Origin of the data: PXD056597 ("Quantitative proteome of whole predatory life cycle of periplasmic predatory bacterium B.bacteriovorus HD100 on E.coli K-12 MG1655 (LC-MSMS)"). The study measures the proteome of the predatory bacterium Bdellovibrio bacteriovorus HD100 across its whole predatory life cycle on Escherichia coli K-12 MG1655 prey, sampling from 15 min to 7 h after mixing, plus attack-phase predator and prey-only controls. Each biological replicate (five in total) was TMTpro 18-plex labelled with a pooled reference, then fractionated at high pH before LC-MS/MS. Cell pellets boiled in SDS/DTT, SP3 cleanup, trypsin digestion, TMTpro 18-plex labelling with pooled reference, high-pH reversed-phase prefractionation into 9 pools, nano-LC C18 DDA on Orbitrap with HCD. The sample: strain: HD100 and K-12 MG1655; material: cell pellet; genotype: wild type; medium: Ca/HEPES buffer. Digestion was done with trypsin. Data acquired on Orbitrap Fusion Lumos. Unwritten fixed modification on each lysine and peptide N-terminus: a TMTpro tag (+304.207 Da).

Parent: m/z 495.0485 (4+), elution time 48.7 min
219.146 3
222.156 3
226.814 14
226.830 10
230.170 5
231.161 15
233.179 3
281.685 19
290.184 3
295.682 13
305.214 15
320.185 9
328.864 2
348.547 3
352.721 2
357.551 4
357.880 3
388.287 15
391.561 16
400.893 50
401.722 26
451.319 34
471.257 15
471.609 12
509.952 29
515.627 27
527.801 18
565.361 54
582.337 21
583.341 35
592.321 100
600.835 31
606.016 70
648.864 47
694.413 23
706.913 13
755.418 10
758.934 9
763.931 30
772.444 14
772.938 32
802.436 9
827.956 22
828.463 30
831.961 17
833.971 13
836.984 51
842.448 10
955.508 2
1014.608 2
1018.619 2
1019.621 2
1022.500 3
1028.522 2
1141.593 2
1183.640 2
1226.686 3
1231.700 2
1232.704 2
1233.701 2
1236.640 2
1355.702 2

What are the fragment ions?
451.319: y1 +K, 565.361: y2 +N, 694.413: y9++, 758.934: y10++ +E, 231.161: b1++ +R, 295.682: b2++ +E, 802.436: b4 +PD, 401.722: b4++, 320.185: b5+++ +R, 357.880: b6+++ +I, 600.835: b7++ +E, 400.893: b7+++, 706.913: b9++ +IV, 471.609: b9+++, 763.931: b10++ +N, 471.257: b5-NH3++, 527.801: b6-NH3++, 1183.640: b7-NH3, 592.321: b7-NH3++, 648.864: b8-NH3++, 755.418: b10-NH3++, 305.214: intact tag

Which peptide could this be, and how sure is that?
1. REPDRIEIVNK - very high, 99%

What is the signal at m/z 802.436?
m/z 802.436 is assigned as b4, that is, the first 4 residues (REPD), charge 1+.

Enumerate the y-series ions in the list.
y1, y2, y9 and y10.